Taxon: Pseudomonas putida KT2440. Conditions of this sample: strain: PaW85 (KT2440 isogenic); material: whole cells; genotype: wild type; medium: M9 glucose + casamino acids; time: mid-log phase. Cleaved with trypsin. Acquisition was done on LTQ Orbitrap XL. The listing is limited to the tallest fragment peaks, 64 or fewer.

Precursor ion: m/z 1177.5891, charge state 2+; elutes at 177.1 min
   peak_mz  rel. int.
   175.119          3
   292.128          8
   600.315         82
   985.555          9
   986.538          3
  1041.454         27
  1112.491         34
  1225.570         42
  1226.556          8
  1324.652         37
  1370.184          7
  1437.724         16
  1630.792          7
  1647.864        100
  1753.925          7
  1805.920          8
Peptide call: YQQEGTPLLVIAGQEYGTGSSR - 90%
Mods: none; Elemental formula: C102H160N28O36; Explained intensity: 69%; Cleavages seen: 9 of 21; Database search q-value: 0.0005; Protein: Aconitate hydratase (acnA-I, Q88L24); Location: 776-797; Observed mass: 2353.164 Da
What each peak is:
175.119,y(1)+
292.128,b(2)+
1041.454,y(10)+
1112.491,y(11)+
1225.570,y(12)+
1324.652,y(13)+
1437.724,y(14)+
1647.864,y(16)+
1805.920,y(18)+